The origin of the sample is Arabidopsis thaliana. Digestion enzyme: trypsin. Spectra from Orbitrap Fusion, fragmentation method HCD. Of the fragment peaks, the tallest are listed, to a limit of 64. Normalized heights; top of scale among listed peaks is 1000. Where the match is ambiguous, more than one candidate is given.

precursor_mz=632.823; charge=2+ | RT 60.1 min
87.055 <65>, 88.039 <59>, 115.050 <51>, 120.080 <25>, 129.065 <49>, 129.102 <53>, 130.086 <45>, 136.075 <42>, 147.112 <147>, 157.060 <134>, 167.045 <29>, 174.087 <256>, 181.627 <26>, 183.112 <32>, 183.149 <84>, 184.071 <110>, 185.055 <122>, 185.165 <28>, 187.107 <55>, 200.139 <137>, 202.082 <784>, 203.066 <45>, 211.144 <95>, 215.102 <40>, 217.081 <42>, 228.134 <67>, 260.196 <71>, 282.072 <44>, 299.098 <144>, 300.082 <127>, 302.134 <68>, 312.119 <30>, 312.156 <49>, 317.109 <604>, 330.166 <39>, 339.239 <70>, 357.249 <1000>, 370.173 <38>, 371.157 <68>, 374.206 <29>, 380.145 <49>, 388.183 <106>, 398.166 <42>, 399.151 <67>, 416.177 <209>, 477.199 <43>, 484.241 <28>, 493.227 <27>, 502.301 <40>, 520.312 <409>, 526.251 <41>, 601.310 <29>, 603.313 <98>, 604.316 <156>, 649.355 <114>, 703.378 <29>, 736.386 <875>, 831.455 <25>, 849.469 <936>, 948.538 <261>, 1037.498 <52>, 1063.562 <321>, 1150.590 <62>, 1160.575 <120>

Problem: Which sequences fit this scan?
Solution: NSDVISEYPLK - 99%

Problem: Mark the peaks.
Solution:
a1: 87.055
imm(D): 88.039
y1-H2O: 129.102
y1-NH3: 130.086
imm(Y): 136.075
y1: 147.112
a2: 174.087
PL-CO internal: 183.149
b2-H2O: 184.071
b2-NH3: 185.055
DV-CO internal: 187.107
b2: 202.082
SD internal: 203.066
PL internal: 211.144
DV internal: 215.102
SE internal: 217.081
y2: 260.196
b3-H2O: 299.098
b3-NH3: 300.082
SDV internal: 302.134
ISE-H2O internal: 312.156
b3: 317.109
ISE internal: 330.166
y3-H2O: 339.239
y3: 357.249
YPL internal: 374.206
SEY internal: 380.145
a4: 388.183
b4-H2O: 398.166
b4-NH3: 399.151
b4: 416.177
SEYP internal: 477.199
ISEY internal: 493.227
y4-H2O: 502.301
y4: 520.312
y5: 649.355
y6: 736.386
y7-H2O: 831.455
y7: 849.469
y8: 948.538
y9: 1063.562
y10: 1150.590

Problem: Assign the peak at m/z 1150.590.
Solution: At m/z 1150.590 the ion is y10, which denotes the last 10 residues (SDVISEYPLK), charge 1+.

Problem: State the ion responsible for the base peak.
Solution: m/z 357.249 represents y3, namely the last 3 residues (PLK), charge 1+.

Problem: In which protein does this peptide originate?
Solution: Mannose-1-phosphate guanylyltransferase 1 (CYT1, O22287), residues 109 to 119.